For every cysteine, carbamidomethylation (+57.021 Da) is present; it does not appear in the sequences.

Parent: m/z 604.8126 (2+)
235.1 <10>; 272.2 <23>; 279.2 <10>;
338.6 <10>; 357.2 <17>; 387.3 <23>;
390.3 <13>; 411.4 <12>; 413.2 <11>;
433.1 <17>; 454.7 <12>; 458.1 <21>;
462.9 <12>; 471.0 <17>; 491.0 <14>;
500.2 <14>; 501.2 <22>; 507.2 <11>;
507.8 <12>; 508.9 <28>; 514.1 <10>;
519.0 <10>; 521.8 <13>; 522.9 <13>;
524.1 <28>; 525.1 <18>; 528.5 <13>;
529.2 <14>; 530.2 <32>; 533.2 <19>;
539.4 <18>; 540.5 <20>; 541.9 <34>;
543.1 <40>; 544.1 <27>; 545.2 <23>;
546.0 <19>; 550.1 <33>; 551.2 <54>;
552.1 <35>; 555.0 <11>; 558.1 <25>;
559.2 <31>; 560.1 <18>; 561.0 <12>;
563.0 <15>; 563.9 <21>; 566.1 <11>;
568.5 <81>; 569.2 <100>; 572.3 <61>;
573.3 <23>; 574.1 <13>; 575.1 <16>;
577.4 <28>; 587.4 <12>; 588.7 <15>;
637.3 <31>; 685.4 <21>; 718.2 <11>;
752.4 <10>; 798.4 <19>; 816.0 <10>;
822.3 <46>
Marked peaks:
| m/z | ion |
|---|---|
| 272.2 | y2 +PR |
| 387.3 | y3 +D |
| 458.1 | y4 +A |
| 572.3 | y5 +N |
| 685.4 | y6 +I |
| 798.4 | y7 +L |
| 637.3 | b6 |
| 822.3 | b8 +NA |
| 507.2 | b5-NH3 |
| 573.3 | y5+i |
Top candidate: (pyro)-QVAELINADPR
Confidence: 0.99
Mods: cyclisation to pyroglutamate on the N-terminus | Molecular formula: C52H85N15O18 | Calculated mass: 1207.6197 Da | Precursor error: -7.5 ppm | Protein's organism: Pseudomonas putida | Neutral mass: 1207.611 Da

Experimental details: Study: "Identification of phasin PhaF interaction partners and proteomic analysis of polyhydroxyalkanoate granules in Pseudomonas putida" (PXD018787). organism=Pseudomonas putida KT2440. Conditions of this sample: strain: KT2440; material: PHA granules; medium: M63 nitrogen-limited minimal medium with 15 mM sodium octanoate; time: 24 hours; extract: glycerol gradient granule isolation. Peptides were generated by digestion with trypsin. Precursors were fragmented using CID; instrument: LTQ Orbitrap Velos. Fragment tolerance: 0.5 m/z.